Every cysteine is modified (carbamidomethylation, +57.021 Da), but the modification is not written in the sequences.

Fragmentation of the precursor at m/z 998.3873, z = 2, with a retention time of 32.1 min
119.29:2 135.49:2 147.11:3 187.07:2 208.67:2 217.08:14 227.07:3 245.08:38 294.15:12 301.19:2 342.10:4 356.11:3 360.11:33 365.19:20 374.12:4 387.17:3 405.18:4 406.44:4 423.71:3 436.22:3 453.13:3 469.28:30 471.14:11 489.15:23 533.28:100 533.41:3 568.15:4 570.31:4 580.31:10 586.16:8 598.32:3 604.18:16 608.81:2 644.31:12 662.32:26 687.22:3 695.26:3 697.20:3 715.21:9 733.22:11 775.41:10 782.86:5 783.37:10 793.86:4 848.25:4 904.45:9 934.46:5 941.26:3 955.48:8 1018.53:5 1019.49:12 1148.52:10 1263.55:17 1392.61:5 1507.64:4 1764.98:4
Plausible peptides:
* DEDEDEDEDEIEPAAM[+15.9949]K, confident
Modifications: oxidation on M16
Molecular formula: C78H118N18O41S
Calculated mass: 1994.7423 Da
Intensity explained: 83%
Cleavages seen: 15 of 16
From protein: Nucleolin (NCL, P19338)
Taxon: Homo sapiens
Observed mass: 1994.760 Da
Order not shown by the fragments: D1-E2
Labelled peaks:
| m/z | ion |
|---|---|
| 147.11 | y1 |
| 217.08 | a2 |
| 227.07 | b2-H2O |
| 245.08 | b2 |
| 294.15 | y2 |
| 301.19 | y3-CH4SO |
| 342.10 | b3-H2O |
| 360.11 | b3 |
| 365.19 | y3 |
| 374.12 | EDE internal |
| 387.17 | PAAM[+15.9949] internal |
| 436.22 | y4 |
| 469.28 | y5-CH4SO |
| 471.14 | b4-H2O |
| 489.15 | b4 |
| 533.28 | y5 |
| 586.16 | b5-H2O |
| 598.32 | y6-CH4SO |
| 604.18 | b5 |
| 644.31 | y6-H2O |
| 662.32 | y6 |
| 715.21 | b6-H2O |
| 733.22 | b6 |
| 775.41 | y7 |
| 848.25 | b7 |
| 904.45 | y8 |
| 955.48 | y9-CH4SO |
| 1019.49 | y9 |
| 1148.52 | y10 |
| 1263.55 | y11 |
| 1392.61 | y12 |

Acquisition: Biological source: Homo sapiens. Fragmentation = HCD.